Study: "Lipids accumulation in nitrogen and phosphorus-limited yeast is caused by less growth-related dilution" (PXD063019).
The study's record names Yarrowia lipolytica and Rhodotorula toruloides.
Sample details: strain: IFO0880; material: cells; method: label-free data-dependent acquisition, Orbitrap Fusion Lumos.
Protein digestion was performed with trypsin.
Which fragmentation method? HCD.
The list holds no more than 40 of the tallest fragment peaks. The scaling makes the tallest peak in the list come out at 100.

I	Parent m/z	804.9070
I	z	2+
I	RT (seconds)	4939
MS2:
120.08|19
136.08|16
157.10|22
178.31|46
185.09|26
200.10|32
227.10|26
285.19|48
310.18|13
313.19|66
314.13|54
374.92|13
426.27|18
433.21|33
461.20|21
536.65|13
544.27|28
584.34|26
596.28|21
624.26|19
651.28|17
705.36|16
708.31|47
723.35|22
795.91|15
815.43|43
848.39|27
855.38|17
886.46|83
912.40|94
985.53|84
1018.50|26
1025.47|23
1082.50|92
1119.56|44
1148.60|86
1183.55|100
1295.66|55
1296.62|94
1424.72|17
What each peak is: y5 = 651.28, y6 +G = 708.31, y7 +F = 855.38, y8 +G = 912.40, y9 +L = 1025.47, y10 +G = 1082.50, y11 +T = 1183.55, y12 +L = 1296.62, y13++ +I = 705.36, b3 +AGA = 200.10, b4 +I = 313.19, b5 +L = 426.27, b7 +TG = 584.34, y8-CH4SO = 848.39, y10-CH4SO = 1018.50, a4 = 285.19, parent-H2O++ = 795.91, int. PE = 227.10, immonium F = 120.08
Candidate: AGAILTGLGFGPEM[Oxidation]MK - 50%; or AGAILTGLGFGPEMM[Oxidation]K - 45%